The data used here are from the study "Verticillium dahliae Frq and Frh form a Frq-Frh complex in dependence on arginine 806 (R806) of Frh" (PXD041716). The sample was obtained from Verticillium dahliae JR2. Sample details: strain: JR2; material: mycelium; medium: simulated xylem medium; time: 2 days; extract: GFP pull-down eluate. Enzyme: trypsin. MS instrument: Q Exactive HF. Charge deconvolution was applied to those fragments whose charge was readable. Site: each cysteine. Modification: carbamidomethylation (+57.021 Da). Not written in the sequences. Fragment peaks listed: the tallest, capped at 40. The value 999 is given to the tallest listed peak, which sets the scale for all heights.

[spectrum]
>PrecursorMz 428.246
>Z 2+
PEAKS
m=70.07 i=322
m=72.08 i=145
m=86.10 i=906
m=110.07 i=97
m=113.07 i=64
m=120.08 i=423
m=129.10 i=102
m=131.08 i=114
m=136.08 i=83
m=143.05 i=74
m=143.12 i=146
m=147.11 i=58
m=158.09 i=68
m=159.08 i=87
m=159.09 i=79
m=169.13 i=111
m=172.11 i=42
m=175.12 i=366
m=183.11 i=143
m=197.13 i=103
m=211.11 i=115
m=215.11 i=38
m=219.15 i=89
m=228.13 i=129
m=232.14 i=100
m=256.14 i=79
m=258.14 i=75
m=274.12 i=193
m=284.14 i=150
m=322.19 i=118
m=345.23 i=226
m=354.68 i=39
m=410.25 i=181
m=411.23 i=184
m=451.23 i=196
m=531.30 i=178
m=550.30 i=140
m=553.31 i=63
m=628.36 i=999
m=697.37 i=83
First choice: INPWIGR
Probability: 99%
Other possibilities: -
Chemical formula: C40H62N12O9
Calculated mass: 854.4763 Da
Cleavages seen: 5 of 6
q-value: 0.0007
Organism: Verticillium dahliae
Precursor neutral mass: 854.477 Da
Order not fixed by the main ion series: I1-N2
What each peak is:
175.12: y1+
232.14: y2+
345.23: y3+
531.30: y4+
628.36: y5+
228.13: b2+
158.09: y1-NH3+
215.11: y2-NH3+
211.11: b2-NH3+
256.14: internal PW-CO
284.14: internal PW
70.07: immonium P
86.10: immonium L/I
159.09: immonium W